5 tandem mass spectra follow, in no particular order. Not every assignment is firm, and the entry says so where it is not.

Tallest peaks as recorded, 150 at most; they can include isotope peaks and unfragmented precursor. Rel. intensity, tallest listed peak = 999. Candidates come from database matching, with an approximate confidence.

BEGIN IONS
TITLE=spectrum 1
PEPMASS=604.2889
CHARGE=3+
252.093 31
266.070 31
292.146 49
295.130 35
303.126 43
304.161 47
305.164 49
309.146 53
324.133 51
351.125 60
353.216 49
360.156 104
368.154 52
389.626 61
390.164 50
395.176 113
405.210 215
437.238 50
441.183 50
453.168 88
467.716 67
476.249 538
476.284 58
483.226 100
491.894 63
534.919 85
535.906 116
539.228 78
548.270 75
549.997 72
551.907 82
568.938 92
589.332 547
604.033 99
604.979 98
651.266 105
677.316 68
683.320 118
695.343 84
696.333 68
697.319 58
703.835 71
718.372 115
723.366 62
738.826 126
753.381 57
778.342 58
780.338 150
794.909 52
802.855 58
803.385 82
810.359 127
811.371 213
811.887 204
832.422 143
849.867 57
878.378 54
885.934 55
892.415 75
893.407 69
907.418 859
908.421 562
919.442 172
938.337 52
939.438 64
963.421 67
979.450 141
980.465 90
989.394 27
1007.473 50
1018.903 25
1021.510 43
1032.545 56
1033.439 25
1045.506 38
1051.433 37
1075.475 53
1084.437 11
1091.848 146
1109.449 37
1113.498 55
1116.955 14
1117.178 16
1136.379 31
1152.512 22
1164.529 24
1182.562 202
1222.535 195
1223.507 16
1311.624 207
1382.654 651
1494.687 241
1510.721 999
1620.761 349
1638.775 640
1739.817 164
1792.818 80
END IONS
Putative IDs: {"ATQQAEQLSNELATER with a sodium ion in place of a proton (+21.982 Da) (unlocalised)": "strong"}
Peak identities: 304.161 = y2 | 405.210 = y3 | 476.249 = y4 | 589.332 = y5 | 718.372 = y6 | 832.422 = y7 | 919.442 = y8 | 1032.545 = y9 | 1311.624 = y11 | 1382.654 = y12 | 1510.721 = y13 | 1638.775 = y14 | 1739.817 = y15 | 651.266 = b6 | 892.415 = b8 | 979.450 = b9 | 1222.535 = b11 | 683.320 = y12-NH3(2+) | 1620.761 = y14-H2O | 811.371 = y14-NH3(2+) | 483.226 = b5-NH3 | 1075.475 = b10-H2O

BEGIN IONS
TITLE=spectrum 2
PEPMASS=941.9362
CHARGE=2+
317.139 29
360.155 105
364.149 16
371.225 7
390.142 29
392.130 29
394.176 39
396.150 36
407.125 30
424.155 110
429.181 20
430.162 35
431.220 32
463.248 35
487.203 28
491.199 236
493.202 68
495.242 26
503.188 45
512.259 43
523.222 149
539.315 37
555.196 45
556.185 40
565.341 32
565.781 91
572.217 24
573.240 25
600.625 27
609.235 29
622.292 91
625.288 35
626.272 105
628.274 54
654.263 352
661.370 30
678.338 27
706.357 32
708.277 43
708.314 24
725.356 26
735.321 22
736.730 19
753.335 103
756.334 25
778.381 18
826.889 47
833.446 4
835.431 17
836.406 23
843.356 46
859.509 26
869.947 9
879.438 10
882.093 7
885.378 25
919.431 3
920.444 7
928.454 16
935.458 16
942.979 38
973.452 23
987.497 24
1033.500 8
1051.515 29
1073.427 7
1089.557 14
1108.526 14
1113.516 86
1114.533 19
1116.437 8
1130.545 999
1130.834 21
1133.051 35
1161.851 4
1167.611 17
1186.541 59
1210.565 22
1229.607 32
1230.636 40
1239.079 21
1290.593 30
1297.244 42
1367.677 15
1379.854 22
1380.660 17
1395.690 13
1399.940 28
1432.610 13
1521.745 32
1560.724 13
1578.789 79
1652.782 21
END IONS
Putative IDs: {"MVMEYVPGGEMFSHLR": "moderate"}
Peak identities: 1033.500 = y9 | 1130.545 = y10 | 565.781 = y10(2+) | 1229.607 = y11 | 1521.745 = y13 | 1652.782 = y14 | 826.889 = y14(2+) | 491.199 = b4 | 654.263 = b5 | 753.335 = b6 | 1113.516 = y10-NH3 | 735.321 = b6-H2O | 626.272 = a5 | 424.155 = int. MEY | 523.222 = int. VMEY

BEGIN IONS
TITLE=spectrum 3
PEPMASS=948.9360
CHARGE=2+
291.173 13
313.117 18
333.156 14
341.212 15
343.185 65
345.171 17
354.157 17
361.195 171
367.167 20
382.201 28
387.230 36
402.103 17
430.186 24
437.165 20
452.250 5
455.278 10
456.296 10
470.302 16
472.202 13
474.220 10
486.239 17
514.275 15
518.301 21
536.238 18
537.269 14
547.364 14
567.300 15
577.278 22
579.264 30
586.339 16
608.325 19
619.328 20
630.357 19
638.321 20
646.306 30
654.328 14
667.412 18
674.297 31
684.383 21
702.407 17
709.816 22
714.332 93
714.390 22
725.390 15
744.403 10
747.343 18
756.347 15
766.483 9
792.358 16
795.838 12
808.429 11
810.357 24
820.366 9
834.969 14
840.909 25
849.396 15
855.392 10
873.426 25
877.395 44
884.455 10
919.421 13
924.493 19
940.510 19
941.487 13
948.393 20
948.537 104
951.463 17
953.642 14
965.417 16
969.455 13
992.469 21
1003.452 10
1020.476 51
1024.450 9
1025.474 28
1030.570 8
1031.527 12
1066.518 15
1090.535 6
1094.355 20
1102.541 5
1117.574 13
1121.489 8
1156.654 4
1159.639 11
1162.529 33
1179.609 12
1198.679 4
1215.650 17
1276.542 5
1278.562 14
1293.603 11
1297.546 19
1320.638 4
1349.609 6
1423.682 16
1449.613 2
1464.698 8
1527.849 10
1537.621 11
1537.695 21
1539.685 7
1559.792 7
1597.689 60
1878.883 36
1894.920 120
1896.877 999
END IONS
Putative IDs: {"SIVSYADHFYHTDWR": "very strong"}
PTMs: none | Bonds covered: 9 of 14 | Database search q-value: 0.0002 | Termini: one end was not made by the enzyme | Order not shown by the fragments: S1-V3, D7-H8, T12-D13, W14-R15
Peak identities: 361.195 = y2 | 577.278 = y4 | 714.332 = y5 | 877.395 = y6 | 1024.450 = y7 | 1276.542 = y9 | 674.297 = y10(2+) | 1597.689 = y12 | 387.230 = b4 | 873.426 = b8 | 1020.476 = b9 | 343.185 = y2-H2O | 855.392 = b8-H2O | 1896.877 = precursor

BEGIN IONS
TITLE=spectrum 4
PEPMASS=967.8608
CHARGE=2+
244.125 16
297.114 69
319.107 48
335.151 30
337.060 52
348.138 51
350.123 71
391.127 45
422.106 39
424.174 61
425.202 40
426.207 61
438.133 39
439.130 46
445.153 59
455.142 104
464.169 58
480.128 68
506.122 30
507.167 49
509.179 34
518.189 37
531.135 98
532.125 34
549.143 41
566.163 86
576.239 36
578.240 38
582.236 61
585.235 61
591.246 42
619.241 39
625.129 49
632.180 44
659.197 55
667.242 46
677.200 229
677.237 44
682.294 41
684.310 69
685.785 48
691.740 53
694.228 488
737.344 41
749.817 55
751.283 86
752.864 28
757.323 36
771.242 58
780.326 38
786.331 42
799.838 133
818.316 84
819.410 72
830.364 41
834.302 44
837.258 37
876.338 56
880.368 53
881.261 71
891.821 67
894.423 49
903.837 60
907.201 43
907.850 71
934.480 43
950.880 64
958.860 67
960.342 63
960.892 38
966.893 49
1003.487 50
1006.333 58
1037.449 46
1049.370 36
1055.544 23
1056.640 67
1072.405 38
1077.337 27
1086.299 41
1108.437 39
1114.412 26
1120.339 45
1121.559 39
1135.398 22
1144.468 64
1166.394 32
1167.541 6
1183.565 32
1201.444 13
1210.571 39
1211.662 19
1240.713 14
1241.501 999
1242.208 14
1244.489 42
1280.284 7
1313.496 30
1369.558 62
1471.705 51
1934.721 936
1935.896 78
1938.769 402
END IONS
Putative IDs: {"C(+119.00)NTQQPGC(+57.02)ENVC(+57.02)YDK": "weak"}
Peak identities: 425.202 = y3 | 585.235 = y4 | 684.310 = y5 | 1241.501 = y10 | 1369.558 = y11 | 799.838 = y13(2+) | 337.060 = b2 | 566.163 = b4 | 694.228 = b5 | 244.125 = y2-H2O | 780.326 = y6-H2O | 549.143 = b4-NH3 | 677.200 = b5-NH3 | 1120.339 = b9-NH3 | 958.860 = precursor-H2O(2+) | 1934.721 = precursor | 439.130 = int. C(+57.02)YD

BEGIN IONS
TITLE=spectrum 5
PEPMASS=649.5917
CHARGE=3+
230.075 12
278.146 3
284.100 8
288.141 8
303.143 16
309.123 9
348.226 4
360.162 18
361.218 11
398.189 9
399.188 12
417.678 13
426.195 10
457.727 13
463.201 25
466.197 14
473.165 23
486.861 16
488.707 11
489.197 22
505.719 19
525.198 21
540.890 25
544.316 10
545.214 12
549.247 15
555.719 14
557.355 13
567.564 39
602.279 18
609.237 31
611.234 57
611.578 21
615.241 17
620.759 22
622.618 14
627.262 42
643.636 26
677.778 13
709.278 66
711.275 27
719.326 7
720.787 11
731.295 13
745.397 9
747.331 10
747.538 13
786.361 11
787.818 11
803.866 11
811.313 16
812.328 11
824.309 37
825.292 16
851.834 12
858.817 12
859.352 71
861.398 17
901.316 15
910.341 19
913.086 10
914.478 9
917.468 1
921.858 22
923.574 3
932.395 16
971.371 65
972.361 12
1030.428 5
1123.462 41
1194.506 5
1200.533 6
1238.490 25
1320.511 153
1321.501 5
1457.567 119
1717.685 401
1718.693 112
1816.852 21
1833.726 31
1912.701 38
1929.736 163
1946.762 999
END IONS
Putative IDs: {"NDPYHPDHFN(+0.98)C(+57.02)ANC(+57.02)GK": "strong"}
PTMs: deamidation on N10, carbamidomethylation on C11 and carbamidomethylation on C14 | Bonds covered: 8 of 15 | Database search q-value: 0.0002 | Order not shown by the fragments: P3-Y4, P6-H8, A12-K16
Peak identities: 549.247 = y5 | 709.278 = y6 | 824.309 = y7 | 971.371 = y8 | 1320.511 = y11 | 1457.567 = y12 | 1717.685 = y14 | 859.352 = y14(2+) | 611.578 = y15(3+) | 230.075 = b2 | 627.262 = b5 | 488.707 = b8(2+) | 1123.462 = b9 | 1238.490 = b10 | 720.787 = y12-NH3(2+) | 309.123 = b3-H2O | 473.165 = b4-NH3 | 609.237 = b5-H2O | 611.234 = b10-NH3(2+) | 1946.762 = precursor | 1718.693 = y14 M+1

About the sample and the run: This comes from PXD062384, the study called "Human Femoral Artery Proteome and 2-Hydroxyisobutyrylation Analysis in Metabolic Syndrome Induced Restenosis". The sample originates from Homo sapiens. The proteins were cleaved with trypsin. Acquisition was done on timsTOF Pro. Peaks come from MaxQuant's processed lists, in which most multiply charged fragments are given as 1+.